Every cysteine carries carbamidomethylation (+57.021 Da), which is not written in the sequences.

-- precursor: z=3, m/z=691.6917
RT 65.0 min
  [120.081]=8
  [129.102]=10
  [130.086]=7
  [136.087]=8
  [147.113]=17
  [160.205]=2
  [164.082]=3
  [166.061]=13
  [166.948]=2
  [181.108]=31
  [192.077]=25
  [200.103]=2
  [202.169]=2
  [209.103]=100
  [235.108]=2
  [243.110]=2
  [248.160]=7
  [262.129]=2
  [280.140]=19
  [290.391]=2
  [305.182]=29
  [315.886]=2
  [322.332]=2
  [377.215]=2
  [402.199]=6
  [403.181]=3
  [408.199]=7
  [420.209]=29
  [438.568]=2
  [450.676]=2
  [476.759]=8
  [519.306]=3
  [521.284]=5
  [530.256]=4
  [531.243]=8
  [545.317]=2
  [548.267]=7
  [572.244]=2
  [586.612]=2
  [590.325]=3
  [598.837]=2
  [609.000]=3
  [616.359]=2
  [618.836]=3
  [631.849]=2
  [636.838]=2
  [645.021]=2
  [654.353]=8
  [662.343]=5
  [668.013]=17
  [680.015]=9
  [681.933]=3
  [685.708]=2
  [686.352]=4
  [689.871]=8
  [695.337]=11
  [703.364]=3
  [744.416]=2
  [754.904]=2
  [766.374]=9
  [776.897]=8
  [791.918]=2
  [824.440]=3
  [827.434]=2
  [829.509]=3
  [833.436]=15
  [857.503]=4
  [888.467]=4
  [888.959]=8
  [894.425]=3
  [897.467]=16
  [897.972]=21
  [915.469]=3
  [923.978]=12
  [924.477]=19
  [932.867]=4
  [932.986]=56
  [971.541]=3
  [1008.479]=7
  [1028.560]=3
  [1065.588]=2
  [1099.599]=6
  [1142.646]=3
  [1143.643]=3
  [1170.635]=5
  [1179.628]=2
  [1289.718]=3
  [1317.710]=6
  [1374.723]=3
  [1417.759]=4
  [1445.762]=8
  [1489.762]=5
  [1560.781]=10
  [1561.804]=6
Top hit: AHAQIFRQINQAFQN(+0.98)GTK
Certainty: 99%
Mods: deamidation on N15
Chemical formula: C91H141N29O27
Theoretical neutral mass: 2072.0552 Da
Bond coverage: 16 of 17
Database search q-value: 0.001
Protein match: Enhancer of mRNA-decapping protein 4 isoform X1 (LOC113501101, A0A7E5WB31)
Protein positions: 1082-1099
Taxon: Trichoplusia ni
Assignments: 120.081 (F immonium); 129.102 (y1-H2O); 130.086 (y1-NH3); 147.113 (y1); 181.108 (a2); 200.103 (int(AQ)); 209.103 (b2); 243.110 (int(NQ)); 248.160 (y2); 262.129 (b3-H2O); 280.140 (b3); 305.182 (y3); 402.199 (y4-H2O); 403.181 (y4-NH3); 408.199 (b4); 420.209 (y4); 476.759 (b8(2+)); 521.284 (b5); 530.256 (y5-H2O); 531.243 (y5-NH3); 545.317 (int(QIFR)); 548.267 (y5); 590.325 (b10(2+)); 654.353 (b11(2+)); 668.013 (y17(3+)); 689.871 (b12(2+)); 695.337 (y6); 703.364 (y12(2+)); 766.374 (y7); 776.897 (y13(2+)); 827.434 (b14(2+)); 833.436 (y14(2+)); 888.467 (y15-H2O(2+)); 888.959 (y15-NH3(2+)); 894.425 (y8); 897.467 (y15(2+)); 897.972 (y15(2+) iso1); 923.978 (y16-H2O(2+)); 924.477 (y16-NH3(2+)); 932.986 (y16(2+)); 1008.479 (y9); 1065.588 (b9); 1179.628 (b10)

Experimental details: Sampled organism(s): Trichoplusia ni. Experimental condition: strain: High Five cells; material: purified recombinant human UBR4/KCMF1/CALM1 complex with copurified insect proteins; extract: HisTrap affinity and size-exclusion purification. Proteins were digested with trypsin. Note that the data were acquired on Orbitrap Exploris 480 with HCD fragmentation.